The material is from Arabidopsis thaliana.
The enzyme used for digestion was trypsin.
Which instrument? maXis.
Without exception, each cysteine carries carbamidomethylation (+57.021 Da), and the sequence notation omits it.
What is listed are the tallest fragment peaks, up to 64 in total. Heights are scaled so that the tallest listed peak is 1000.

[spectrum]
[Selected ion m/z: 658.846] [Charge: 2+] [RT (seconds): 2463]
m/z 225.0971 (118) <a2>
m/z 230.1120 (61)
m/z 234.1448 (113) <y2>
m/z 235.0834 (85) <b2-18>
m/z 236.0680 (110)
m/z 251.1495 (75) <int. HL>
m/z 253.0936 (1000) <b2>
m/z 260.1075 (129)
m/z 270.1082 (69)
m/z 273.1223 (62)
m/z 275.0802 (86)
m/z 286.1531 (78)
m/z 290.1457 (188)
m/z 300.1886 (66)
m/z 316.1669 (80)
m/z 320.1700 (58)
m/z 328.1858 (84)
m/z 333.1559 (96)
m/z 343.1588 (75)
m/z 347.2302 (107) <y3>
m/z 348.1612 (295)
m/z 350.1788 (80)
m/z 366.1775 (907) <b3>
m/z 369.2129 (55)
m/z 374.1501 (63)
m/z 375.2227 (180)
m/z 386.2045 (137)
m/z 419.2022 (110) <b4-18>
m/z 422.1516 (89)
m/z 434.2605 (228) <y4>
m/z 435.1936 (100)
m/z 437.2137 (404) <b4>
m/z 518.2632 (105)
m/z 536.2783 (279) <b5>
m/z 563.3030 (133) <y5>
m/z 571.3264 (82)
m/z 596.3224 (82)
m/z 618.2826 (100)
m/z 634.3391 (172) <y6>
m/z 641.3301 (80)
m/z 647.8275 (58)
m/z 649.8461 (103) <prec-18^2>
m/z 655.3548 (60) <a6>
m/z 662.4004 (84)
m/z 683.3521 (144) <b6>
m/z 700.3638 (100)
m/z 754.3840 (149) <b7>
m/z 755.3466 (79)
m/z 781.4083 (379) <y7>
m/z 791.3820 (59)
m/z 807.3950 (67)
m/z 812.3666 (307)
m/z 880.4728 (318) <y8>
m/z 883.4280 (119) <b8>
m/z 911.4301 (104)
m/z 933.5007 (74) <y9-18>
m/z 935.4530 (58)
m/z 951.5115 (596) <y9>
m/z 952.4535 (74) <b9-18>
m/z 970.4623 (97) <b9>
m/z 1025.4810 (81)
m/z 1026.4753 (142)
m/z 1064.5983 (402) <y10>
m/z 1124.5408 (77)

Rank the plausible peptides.
DHLAVFAESLSK, probability 99%
Probable second peptide in the scan: VCNFASGLVNVGHNVDDR, charge 3, m/z 658.32; its peaks: b2 (260.1075) | y2 (290.1457) | b3 (374.1501) | y5 (618.2826) | y6 (755.3466) | y7 (812.3666) | y8 (911.4301) | y9 (1025.4810) | y10 (1124.5408)